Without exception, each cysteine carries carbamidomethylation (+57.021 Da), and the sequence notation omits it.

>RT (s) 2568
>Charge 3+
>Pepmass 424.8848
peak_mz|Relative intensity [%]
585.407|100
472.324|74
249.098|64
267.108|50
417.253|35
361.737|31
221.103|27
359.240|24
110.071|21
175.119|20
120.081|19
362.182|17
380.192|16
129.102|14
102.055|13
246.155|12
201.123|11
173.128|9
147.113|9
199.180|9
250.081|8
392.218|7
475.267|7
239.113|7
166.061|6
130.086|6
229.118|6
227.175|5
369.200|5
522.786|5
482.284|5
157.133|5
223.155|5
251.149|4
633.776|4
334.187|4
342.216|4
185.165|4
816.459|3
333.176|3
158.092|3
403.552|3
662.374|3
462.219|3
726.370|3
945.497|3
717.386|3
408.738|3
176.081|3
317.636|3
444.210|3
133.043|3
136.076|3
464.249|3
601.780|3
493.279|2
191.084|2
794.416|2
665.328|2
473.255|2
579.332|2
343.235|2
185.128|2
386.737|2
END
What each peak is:
- 147.113: y1 +K
- 343.235: y3 +PV
- 794.416: y7
- 129.102: y1-H2O
- 130.086: y1-NH3
- 191.084: a2
- 403.552: precursor-CH4SO^3
- 102.055: Imm-E
- 110.071: Imm-H
- 120.081: Imm-F
Peptide candidates:
#1 M[Oxidation]AIFAENHPVK	50%
#2 SCFEYILLAR at M+1	25%
#3 something else	25%
The fragments do not clearly separate these candidates.
Observed mass: 1271.633 Da

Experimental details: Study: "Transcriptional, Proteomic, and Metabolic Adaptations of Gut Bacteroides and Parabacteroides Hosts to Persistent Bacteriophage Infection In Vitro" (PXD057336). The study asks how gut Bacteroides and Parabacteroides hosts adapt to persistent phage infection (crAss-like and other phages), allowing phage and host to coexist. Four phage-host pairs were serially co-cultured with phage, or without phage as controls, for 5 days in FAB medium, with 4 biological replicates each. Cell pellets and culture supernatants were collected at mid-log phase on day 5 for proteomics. The enzyme used for digestion was trypsin. Peptides were fragmented with HCD and the spectra were recorded on Orbitrap Exploris 480.